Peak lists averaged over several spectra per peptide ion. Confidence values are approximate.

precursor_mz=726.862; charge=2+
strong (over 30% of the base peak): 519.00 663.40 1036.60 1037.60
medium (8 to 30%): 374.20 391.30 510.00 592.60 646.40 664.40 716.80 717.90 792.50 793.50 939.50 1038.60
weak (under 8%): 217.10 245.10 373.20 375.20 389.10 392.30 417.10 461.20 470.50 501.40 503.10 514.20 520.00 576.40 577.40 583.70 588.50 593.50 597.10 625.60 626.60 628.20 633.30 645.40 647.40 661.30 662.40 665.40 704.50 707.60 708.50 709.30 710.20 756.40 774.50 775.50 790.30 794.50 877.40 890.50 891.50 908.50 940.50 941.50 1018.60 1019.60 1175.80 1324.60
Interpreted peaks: y3+ +PFK (391.30), y5+ +GK (576.40), y6+ +S (663.40), y7+ +E (792.50), y8+ +F (939.50), y9+ +P (1036.60), y9++ (519.00), y10++ +F (592.60), b4+ (417.10), b6+ +PF (661.30), b7+ +E (790.30), b8+ +S (877.40), y3-H2O+ (373.20), y3-NH3+ (374.20), y6-H2O+ (645.40), y6-NH3+ (646.40), y7-H2O+ (774.50), y9-H2O+ (1018.60), y9-H2O++ (510.00), y12-NH3+ (1324.60), a6+ (633.30), p-H2O++ (717.90), y3-NH3+ isotope (375.20), y3+ isotope (392.30), y5+ isotope (577.40), y6-NH3+ isotope (647.40), b6+ isotope (662.40), y6+ isotope (664.40), y7+ isotope (793.50), y8+ isotope (940.50), y9+ isotope (1037.60)
Proposed peptide: Q[-17.0265]SAFPFESGKPFK (99%)
Modifications: cyclisation to pyroglutamate on Q1 | Theoretical neutral mass: 1451.7085 Da | Matched intensity: 80% | Species: Rattus norvegicus | Residues whose order the peaks leave open: Q1-A3, G9-K10, P11-K13

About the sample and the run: Material from Rattus norvegicus was analysed. Note that fragmentation was by CID. Fragment tolerance: 0.5 m/z.